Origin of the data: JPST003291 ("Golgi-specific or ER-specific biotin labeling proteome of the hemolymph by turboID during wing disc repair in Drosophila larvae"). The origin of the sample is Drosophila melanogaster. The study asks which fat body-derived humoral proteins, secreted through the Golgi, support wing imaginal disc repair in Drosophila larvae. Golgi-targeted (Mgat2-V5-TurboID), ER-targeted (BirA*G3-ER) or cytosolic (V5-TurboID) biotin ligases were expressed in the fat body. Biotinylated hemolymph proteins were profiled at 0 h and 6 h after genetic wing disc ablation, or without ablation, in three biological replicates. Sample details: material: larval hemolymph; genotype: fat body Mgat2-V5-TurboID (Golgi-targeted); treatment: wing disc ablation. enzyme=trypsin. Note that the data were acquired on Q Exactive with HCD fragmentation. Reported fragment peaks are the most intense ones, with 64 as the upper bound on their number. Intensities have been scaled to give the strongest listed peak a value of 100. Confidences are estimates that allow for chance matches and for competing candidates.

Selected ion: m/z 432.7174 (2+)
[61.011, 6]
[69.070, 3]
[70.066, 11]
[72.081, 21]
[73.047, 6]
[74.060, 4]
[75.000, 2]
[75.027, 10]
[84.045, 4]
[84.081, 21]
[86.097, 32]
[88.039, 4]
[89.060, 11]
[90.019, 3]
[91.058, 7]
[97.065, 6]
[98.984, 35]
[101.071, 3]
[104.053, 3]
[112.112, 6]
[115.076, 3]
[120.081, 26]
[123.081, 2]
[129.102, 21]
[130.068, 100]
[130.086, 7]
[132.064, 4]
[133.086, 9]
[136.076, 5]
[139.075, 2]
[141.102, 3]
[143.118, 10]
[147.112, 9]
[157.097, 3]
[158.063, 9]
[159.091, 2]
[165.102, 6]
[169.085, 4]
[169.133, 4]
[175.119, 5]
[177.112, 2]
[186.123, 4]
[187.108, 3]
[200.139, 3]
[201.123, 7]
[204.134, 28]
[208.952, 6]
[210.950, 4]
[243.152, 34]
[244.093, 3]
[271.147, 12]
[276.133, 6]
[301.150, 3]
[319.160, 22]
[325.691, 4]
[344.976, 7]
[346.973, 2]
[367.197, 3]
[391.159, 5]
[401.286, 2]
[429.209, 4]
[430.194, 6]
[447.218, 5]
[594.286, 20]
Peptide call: [Delta:H(2)C(2)]-MIFQDGK
Confidence in the match: strong
Other possibilities: none in contention
Mods: an acetaldehyde adduct on the N-terminus | Precursor error: -1.0 ppm | Explained intensity: 63% | Cleavages seen: 6 of 6 | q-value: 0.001 | Protein: Larval serum protein 1 beta chain (Lsp1beta, P11996) | Organism: Drosophila melanogaster | Neutral mass: 863.420 Da | Order not fixed by the main ion series: none
Marked peaks:
[61.011, 6] ?
[69.070, 3] ?
[70.066, 11] ?
[72.081, 21] ?
[73.047, 6] ?
[74.060, 4] ?
[75.000, 2] ?
[75.027, 10] ?
[84.045, 4] Q-NH3 immonium
[84.081, 21] K-NH3 immonium
[86.097, 32] L/I immonium
[88.039, 4] D immonium
[89.060, 11] ?
[90.019, 3] ?
[91.058, 7] ?
[97.065, 6] ?
[98.984, 35] ?
[101.071, 3] Q immonium
[104.053, 3] M immonium
[112.112, 6] ?
[115.076, 3] ?
[120.081, 26] F immonium
[123.081, 2] ?
[129.102, 21] y1-H2O
[130.068, 100] a1
[130.086, 7] y1-NH3
[132.064, 4] ?
[133.086, 9] ?
[136.076, 5] ?
[139.075, 2] ?
[141.102, 3] ?
[143.118, 10] ?
[147.112, 9] y1
[157.097, 3] ?
[158.063, 9] b1
[159.091, 2] ?
[165.102, 6] ?
[169.085, 4] ?
[169.133, 4] ?
[175.119, 5] ?
[177.112, 2] ?
[186.123, 4] y2-H2O
[187.108, 3] y2-NH3
[200.139, 3] ?
[201.123, 7] ?
[204.134, 28] y2
[208.952, 6] ?
[210.950, 4] ?
[243.152, 34] a2
[244.093, 3] internal-QD
[271.147, 12] b2
[276.133, 6] internal-FQ
[301.150, 3] y3-H2O
[319.160, 22] y3
[325.691, 4] ?
[344.976, 7] ?
[346.973, 2] ?
[367.197, 3] ?
[391.159, 5] internal-FQD
[401.286, 2] ?
[429.209, 4] y4-H2O
[430.194, 6] y4-NH3
[447.218, 5] y4
[594.286, 20] y5